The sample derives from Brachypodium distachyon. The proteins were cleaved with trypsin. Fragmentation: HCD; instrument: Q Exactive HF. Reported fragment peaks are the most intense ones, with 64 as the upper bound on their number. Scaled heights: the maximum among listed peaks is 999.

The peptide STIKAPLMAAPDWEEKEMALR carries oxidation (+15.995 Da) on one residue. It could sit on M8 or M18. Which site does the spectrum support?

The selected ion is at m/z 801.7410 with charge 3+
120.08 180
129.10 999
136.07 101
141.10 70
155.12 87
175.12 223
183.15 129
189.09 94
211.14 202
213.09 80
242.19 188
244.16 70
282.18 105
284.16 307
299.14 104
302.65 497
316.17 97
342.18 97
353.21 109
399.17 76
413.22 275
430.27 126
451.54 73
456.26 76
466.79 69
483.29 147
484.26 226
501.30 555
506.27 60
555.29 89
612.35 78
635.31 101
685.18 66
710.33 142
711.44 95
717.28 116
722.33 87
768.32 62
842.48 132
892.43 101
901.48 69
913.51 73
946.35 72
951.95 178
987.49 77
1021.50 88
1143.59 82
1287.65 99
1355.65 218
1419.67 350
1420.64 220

Modification at M18 explains y(11)^2 at 710.33, b(8) at 842.48 and y(11) at 1419.67; modification at M8 does not. Assigned site M18: STIKAPLMAAPDWEEKEM[Oxidation]ALR.

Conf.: secure
Peak annotations: 175.12 [y(1)], 189.09 [b(2)], 282.18 [internal APL], 284.16 [b(3)-H2O], 316.17 [internal LMA], 342.18 [internal PLM], 399.17 [internal PDW], 413.22 [internal APLM], 430.27 [b(4)], 483.29 [b(5)-H2O], 484.26 [b(10)-NH3^2], 501.30 [b(5)], 506.27 [y(4)], 635.31 [y(5)], 710.33 [y(11)^2], 711.44 [b(7)], 842.48 [b(8)], 913.51 [b(9)], 951.95 [y(16)^2], 987.49 [y(17)^2], 1021.50 [y(8)], 1355.65 [y(11)-CH4SO], 1419.67 [y(11)]